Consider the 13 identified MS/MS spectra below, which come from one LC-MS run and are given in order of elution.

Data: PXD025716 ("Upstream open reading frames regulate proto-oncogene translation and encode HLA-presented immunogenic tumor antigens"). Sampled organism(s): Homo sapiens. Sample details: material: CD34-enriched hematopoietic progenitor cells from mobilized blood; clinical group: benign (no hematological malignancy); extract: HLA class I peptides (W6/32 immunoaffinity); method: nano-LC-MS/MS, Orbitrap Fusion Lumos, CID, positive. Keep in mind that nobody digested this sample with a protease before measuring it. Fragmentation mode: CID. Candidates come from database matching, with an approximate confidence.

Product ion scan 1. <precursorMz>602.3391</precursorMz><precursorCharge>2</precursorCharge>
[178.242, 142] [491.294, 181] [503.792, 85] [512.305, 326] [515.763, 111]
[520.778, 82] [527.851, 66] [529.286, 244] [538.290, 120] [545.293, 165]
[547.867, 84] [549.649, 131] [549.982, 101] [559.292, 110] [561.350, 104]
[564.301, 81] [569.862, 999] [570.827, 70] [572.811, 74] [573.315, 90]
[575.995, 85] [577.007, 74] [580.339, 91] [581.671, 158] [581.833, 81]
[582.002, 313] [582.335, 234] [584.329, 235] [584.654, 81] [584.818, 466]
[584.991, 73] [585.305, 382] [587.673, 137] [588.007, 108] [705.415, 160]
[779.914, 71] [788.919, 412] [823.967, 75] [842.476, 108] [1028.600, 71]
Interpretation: IRHQGIHTNK [high, 90%]
Molecular formula: C51H86N20O14; Explained intensity: 9%; Neutral mass: 1202.664 Da
Matched peaks: 520.778 -> b9-NH3++, 529.286 -> b9++, 705.415 -> b6, 842.476 -> b7

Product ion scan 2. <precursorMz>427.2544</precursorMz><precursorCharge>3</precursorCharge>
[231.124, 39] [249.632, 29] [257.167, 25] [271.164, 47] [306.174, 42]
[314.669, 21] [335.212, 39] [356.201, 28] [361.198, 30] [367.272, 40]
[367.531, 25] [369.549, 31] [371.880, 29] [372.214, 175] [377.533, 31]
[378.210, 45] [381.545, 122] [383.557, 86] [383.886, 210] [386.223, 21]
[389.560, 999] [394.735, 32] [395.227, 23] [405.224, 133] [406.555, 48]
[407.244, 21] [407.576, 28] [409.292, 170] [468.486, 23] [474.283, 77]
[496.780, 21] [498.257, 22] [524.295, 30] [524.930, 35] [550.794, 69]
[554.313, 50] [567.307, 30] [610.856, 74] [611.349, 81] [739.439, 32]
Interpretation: RRVEKHWRL [high, 90%]
Molecular formula: C57H94N22O12; Explained intensity: 14%; Neutral mass: 1278.741 Da
Matched peaks: 271.164 -> b4++, 306.174 -> y4++, 335.212 -> b5++, 394.735 -> b6-H2O++, 395.227 -> b6-NH3++, 474.283 -> y3, 496.780 -> b7++, 524.295 -> b4-NH3, 611.349 -> y4, 739.439 -> y5

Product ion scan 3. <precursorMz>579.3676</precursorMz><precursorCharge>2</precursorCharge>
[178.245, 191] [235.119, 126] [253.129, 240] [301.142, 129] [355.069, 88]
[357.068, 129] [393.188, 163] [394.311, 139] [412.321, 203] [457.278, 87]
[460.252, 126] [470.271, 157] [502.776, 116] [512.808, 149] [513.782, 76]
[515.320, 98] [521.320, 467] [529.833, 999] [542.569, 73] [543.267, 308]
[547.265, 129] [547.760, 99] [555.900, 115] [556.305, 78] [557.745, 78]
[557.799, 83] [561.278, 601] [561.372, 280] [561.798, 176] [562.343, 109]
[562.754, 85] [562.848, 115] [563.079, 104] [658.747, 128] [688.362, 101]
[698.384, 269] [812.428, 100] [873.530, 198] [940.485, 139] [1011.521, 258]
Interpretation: KRFLRKPNV [high, 90%]
Molecular formula: C53H92N18O11; Explained intensity: 5%; Neutral mass: 1156.721 Da
Matched peaks: 457.278 -> y4, 515.320 -> y8++, 873.530 -> y7

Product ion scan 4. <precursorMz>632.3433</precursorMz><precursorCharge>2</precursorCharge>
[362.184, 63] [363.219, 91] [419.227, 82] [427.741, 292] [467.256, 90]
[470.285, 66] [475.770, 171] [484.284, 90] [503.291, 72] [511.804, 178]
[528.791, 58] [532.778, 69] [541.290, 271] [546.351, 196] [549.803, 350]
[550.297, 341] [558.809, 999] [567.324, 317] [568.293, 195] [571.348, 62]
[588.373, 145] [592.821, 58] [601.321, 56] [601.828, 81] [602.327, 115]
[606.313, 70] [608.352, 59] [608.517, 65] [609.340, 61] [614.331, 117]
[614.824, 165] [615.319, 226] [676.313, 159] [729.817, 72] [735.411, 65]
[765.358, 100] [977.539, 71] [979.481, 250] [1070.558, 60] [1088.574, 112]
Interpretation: KRFRHELMF [very high, 99%]
Molecular formula: C58H90N18O12S; Explained intensity: 35%; Neutral mass: 1262.672 Da
Matched peaks: 363.219 -> b5++, 419.227 -> b6-NH3++, 427.741 -> b6++, 475.770 -> b7-NH3++, 484.284 -> b7++, 541.290 -> b8-NH3++, 549.803 -> b8++, 568.293 -> y8++, 571.348 -> b4-NH3, 588.373 -> b4, 676.313 -> y5, 979.481 -> y7

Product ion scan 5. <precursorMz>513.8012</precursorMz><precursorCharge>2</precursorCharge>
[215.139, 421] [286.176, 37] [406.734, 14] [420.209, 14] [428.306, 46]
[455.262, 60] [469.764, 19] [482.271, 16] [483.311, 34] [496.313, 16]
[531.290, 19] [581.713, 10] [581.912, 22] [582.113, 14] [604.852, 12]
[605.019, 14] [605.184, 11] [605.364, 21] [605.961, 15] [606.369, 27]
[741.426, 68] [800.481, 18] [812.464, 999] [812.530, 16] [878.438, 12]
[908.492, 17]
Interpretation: SLRSSPLAPV [high, 90%]
Molecular formula: C45H79N13O14; Explained intensity: 83%; Neutral mass: 1025.588 Da
Matched peaks: 215.139 -> y2, 286.176 -> y3, 406.734 -> b8++, 455.262 -> b9++, 496.313 -> y5, 531.290 -> b5, 741.426 -> b7, 812.464 -> b8

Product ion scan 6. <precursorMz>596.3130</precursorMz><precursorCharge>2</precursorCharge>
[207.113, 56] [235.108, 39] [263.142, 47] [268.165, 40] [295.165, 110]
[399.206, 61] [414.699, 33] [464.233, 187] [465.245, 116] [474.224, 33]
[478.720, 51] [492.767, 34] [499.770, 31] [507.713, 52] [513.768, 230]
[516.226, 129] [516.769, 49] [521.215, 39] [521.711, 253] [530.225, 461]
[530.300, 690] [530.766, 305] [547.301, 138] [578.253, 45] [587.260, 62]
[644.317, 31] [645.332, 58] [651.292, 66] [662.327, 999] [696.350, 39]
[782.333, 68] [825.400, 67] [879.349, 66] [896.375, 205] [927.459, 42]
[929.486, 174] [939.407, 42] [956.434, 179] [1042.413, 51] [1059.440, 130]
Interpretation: KRFDDPGLML [high, 90%]
Molecular formula: C53H86N14O15S; Explained intensity: 48%; Neutral mass: 1190.611 Da
Matched peaks: 263.142 -> y2, 268.165 -> internal PGL, 399.206 -> internal PGLM, 465.245 -> b8++, 530.300 -> y5, 530.766 -> b9++, 547.301 -> b4, 644.317 -> b5-H2O, 645.332 -> y6, 662.327 -> b5, 929.486 -> b8
Apparently also in the isolation window: AYMERMNYI (2+, m/z 595.77): 235.108 -> b2, 295.165 -> y2, 651.292 -> b5, 696.350 -> y5, 782.333 -> b6, 896.375 -> b7, 956.434 -> y7, 1059.440 -> b8

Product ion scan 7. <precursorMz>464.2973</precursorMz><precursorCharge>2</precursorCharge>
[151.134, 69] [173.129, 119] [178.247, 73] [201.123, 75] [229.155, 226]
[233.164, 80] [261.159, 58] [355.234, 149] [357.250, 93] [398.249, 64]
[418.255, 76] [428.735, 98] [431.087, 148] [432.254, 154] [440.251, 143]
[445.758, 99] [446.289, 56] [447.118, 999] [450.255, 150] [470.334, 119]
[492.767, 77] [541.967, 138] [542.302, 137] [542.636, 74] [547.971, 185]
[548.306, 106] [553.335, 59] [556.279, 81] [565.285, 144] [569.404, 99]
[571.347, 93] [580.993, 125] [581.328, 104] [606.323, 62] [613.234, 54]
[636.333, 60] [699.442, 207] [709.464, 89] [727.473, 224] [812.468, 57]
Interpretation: SLGTVIKPL [very high, 99%]
Molecular formula: C43H78N10O12; Explained intensity: 32%; Neutral mass: 926.580 Da
Matched peaks: 173.129 -> a2, 201.123 -> b2, 229.155 -> y2, 355.234 -> y7-H2O++, 357.250 -> y3, 440.251 -> b5-H2O, 470.334 -> y4, 553.335 -> b6-H2O, 569.404 -> y5, 571.347 -> b6, 699.442 -> b7, 709.464 -> y7-H2O, 727.473 -> y7

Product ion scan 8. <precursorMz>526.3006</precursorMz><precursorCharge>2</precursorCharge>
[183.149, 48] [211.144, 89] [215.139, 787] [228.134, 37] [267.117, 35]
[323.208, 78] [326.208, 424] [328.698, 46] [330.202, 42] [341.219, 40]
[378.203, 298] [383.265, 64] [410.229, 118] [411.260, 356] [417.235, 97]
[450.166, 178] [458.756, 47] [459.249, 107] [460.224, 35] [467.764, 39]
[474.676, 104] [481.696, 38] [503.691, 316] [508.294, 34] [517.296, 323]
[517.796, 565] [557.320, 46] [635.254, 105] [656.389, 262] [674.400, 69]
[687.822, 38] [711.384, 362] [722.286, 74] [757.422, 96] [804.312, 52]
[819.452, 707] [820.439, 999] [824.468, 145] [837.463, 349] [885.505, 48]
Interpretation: QVIPHVYPV [very high, 99%]
Molecular formula: C51H78N12O12; Explained intensity: 65%; Neutral mass: 1050.587 Da
Matched peaks: 183.149 -> internal IP-CO, 211.144 -> internal IP, 215.139 -> y2, 228.134 -> b2, 323.208 -> b3-H2O, 328.698 -> b6-H2O++, 341.219 -> b3, 378.203 -> y3, 410.229 -> b7-H2O++, 458.756 -> b8-H2O++, 459.249 -> b8-NH3++, 467.764 -> b8++, 517.296 -> parent-H2O++, 557.320 -> b5-H2O, 656.389 -> b6-H2O, 674.400 -> b6, 711.384 -> y6, 819.452 -> b7-H2O, 820.439 -> b7-NH3, 824.468 -> y7, 837.463 -> b7

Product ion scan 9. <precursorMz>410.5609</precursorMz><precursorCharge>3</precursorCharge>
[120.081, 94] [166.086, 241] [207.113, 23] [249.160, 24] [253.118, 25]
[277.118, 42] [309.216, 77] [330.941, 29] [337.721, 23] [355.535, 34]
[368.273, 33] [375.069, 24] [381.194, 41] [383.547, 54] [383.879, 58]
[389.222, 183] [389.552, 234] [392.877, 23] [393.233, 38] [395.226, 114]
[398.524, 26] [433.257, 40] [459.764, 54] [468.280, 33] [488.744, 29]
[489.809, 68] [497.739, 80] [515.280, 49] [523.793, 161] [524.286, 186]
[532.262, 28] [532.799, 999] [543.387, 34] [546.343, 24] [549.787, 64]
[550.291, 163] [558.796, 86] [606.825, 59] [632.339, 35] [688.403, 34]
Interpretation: LYRLKFNEF [very high, 99%]
Molecular formula: C60H88N14O14; Explained intensity: 56%; Neutral mass: 1228.661 Da
Matched peaks: 120.081 -> immonium F, 166.086 -> y1, 249.160 -> a2, 277.118 -> y2-H2O, 337.721 -> b5++, 433.257 -> b3, 459.764 -> b7-NH3++, 468.280 -> b7++, 523.793 -> b8-H2O++, 524.286 -> b8-NH3++, 532.799 -> b8++, 546.343 -> b4, 549.787 -> y8-H2O++, 558.796 -> y8++

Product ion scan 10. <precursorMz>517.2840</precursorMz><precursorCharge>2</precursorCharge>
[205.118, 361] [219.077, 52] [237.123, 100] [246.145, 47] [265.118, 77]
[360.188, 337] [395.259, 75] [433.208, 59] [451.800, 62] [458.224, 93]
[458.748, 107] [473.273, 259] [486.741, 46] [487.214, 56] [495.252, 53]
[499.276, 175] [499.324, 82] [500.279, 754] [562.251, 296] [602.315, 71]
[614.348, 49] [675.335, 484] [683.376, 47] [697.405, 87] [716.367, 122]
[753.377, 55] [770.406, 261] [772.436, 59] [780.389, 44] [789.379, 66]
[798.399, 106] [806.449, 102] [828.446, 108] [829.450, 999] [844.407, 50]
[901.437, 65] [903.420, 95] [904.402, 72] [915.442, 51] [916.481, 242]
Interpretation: KMVEDLISV [high, 85%]
Molecular formula: C45H80N10O15S; Explained intensity: 29%; Neutral mass: 1032.553 Da
Matched peaks: 205.118 -> y2, 458.748 -> b8++, 716.367 -> b6, 829.450 -> b7, 916.481 -> b8
Apparently also in the isolation window: TYPAELNNI (2+, m/z 517.76): 246.145 -> y2, 265.118 -> b2, 360.188 -> y3, 433.208 -> b4, 473.273 -> y4, 562.251 -> b5, 602.315 -> y5, 675.335 -> b6, 770.406 -> y7, 789.379 -> b7, 903.420 -> b8

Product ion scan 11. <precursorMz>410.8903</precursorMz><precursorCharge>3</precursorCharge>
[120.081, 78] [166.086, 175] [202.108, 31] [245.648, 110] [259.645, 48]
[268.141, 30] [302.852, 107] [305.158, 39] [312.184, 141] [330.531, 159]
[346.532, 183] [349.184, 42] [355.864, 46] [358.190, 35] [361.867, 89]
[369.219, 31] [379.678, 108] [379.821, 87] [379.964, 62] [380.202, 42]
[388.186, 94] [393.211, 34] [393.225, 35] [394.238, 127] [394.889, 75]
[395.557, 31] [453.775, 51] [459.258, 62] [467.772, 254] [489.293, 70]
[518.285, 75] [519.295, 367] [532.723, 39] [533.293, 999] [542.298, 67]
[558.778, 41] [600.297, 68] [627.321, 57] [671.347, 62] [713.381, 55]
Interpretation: [-17.0265]-QRIHLRFMF [very high, 99%]
Molecular formula: C58H87N17O11S; Explained intensity: 46%; Neutral mass: 1229.649 Da
Matched peaks: 120.081 -> immonium F, 166.086 -> y1, 259.645 -> b4++, 268.141 -> b2, 394.238 -> b6++, 459.258 -> b7-NH3++, 467.772 -> b7++, 518.285 -> b4, 533.293 -> b8++, 600.297 -> y4, 713.381 -> y5

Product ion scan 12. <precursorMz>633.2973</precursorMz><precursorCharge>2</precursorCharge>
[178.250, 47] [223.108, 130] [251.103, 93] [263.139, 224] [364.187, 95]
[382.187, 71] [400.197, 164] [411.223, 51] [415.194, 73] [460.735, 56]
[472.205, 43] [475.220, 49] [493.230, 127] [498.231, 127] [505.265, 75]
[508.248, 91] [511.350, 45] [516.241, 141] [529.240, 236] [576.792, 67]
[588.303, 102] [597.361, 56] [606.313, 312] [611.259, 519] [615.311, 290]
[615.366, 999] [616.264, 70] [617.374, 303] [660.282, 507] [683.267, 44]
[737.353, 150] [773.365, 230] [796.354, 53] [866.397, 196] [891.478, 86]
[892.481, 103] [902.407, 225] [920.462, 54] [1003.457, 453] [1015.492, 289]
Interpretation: SYLELMEHPF [very high, 99%]
Molecular formula: C59H84N12O17S; Explained intensity: 53%; Neutral mass: 1264.580 Da
Matched peaks: 223.108 -> a2, 251.103 -> b2, 263.139 -> y2, 364.187 -> b3, 382.187 -> y3-H2O, 400.197 -> y3, 475.220 -> b4-H2O, 493.230 -> b4, 508.248 -> y8++, 529.240 -> y4, 588.303 -> b5-H2O, 606.313 -> b5, 660.282 -> y5, 737.353 -> b6, 773.365 -> y6, 866.397 -> b7, 902.407 -> y7, 1003.457 -> b8, 1015.492 -> y8

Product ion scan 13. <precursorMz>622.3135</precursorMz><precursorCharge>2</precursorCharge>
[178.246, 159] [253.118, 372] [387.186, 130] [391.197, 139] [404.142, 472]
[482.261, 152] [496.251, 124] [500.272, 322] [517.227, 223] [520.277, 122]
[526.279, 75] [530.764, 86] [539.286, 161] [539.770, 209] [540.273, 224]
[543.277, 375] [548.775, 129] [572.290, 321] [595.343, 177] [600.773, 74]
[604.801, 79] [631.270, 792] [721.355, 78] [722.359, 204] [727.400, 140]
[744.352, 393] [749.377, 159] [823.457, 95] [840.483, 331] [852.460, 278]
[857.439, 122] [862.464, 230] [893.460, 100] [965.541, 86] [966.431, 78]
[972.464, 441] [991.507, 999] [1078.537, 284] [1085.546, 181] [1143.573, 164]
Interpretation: EYAKEKLESF [high, 90%]
Molecular formula: C57H86N12O19; Explained intensity: 32%; Neutral mass: 1242.612 Da
Matched peaks: 253.118 -> y2, 496.251 -> b8++, 500.272 -> internal EKLE, 530.764 -> b9-H2O++, 539.770 -> b9++, 540.273 -> b9++ M+1, 749.377 -> b6, 862.464 -> b7, 991.507 -> b8, 1078.537 -> b9